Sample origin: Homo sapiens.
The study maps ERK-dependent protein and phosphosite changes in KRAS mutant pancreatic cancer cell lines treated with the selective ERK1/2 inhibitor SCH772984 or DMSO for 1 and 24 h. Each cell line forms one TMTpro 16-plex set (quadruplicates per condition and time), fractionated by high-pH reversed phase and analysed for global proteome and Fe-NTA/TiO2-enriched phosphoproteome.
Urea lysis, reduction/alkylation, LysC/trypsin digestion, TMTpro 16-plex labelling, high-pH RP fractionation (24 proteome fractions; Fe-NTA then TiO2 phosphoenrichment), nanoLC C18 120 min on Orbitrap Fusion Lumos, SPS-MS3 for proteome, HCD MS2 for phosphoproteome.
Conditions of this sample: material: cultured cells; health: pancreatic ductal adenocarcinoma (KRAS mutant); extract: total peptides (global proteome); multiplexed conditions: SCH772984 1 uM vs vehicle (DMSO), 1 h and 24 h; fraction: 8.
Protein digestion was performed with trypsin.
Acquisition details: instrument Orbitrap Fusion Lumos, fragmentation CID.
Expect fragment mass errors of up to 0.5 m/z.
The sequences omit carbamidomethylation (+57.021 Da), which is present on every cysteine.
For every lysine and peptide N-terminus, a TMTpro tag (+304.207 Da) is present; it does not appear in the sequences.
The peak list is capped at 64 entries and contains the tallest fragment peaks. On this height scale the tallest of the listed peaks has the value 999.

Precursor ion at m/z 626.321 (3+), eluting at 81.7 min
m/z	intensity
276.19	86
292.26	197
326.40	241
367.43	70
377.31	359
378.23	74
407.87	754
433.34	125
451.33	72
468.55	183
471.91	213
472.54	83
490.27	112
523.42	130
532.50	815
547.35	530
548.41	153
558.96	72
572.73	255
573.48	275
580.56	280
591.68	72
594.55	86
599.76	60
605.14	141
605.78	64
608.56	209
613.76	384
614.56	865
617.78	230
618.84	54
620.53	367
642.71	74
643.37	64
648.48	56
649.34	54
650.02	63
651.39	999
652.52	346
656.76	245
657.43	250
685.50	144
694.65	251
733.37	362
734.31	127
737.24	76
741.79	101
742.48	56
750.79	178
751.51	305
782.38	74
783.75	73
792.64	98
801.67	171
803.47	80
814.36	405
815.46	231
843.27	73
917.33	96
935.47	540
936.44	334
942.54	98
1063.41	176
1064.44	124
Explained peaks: 276.19 = y2 +TR, 377.31 = y3 +T, 490.27 = y4 +L, 547.35 = y5 +G, 733.37 = y6 +W, 367.43 = y6^2+, 935.47 = y8 +N[Deamidated]S, 468.55 = y8^2+, 1063.41 = y9 +Q, 532.50 = y9^2+, 613.76 = y10^2+ +Y, 433.34 = b1 +Q, 651.39 = b3 +FA, 326.40 = b3^2+, 814.36 = b4 +Y, 407.87 = b4^2+, 942.54 = b5 +Q, 471.91 = b5^2+, 572.73 = b7^2+ +N[Deamidated]S, 694.65 = b9^2+ +WG, 750.79 = b10^2+ +L, 801.67 = b11^2+ +T, 803.47 = y7-NH3, 523.42 = y9-H2O^2+, 685.50 = b9-H2O^2+, 792.64 = b11-H2O^2+, 620.53 = precursor-H2O^3+, 378.23 = y3 isotope, 548.41 = y5 isotope, 652.52 = b3 isotope, 734.31 = y6 isotope, 815.46 = b4 isotope, 936.44 = y8 isotope, 1064.44 = y9 isotope
Peptide candidates:
* QFAYQN[Deamidated]SWGLTTR - 0.95
Modified residues: deamidation on N6
Chemical formula: C79[13C]7H126N20[15N]2O25
Intensity explained: 68%
Backbone bonds with an ion: 9 of 12
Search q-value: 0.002
Observed mass: 1875.941 Da